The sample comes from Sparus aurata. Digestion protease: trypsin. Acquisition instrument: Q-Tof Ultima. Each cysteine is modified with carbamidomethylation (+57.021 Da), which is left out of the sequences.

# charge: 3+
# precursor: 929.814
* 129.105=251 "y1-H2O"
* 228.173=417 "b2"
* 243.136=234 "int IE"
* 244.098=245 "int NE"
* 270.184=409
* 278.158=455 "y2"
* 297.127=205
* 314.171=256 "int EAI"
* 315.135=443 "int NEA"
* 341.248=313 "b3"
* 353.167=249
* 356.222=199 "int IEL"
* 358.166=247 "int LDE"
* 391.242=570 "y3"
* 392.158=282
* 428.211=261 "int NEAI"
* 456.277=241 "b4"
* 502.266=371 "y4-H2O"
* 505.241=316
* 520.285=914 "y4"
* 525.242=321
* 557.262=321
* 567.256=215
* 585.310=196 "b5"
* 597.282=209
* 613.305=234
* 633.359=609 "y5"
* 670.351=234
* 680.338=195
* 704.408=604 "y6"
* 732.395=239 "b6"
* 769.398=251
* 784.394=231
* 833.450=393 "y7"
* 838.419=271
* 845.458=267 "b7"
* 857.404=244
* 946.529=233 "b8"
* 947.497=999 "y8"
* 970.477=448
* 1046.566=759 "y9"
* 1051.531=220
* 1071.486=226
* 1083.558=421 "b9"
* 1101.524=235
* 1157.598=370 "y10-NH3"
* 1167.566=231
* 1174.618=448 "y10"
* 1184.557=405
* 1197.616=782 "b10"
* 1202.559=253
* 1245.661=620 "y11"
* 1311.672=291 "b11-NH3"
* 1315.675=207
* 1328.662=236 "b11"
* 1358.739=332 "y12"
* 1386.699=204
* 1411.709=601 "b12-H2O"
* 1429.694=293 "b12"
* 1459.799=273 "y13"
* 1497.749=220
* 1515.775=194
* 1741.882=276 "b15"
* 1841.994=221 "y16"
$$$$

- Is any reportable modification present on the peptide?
  No, there is none to report.

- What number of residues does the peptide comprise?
  Number of residues: 24.

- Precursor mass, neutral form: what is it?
  2786.420 Da, calculated as (m/z − 1.00728) × 3.

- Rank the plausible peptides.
  VKLDEFITHNMTLAQVNEAIELMK
Conf.: very high, 99%
Not ruled out: none in contention

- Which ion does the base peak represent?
  What appears at m/z 947.497 is y8, namely the last 8 residues (NEAIELMK), charge 1+.

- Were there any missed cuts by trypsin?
  Number missed: 1, directly after K2.

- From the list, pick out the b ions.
  b2, b3, b4, b5, b6, b7, b8, b9, b10, b11, b12 and b15.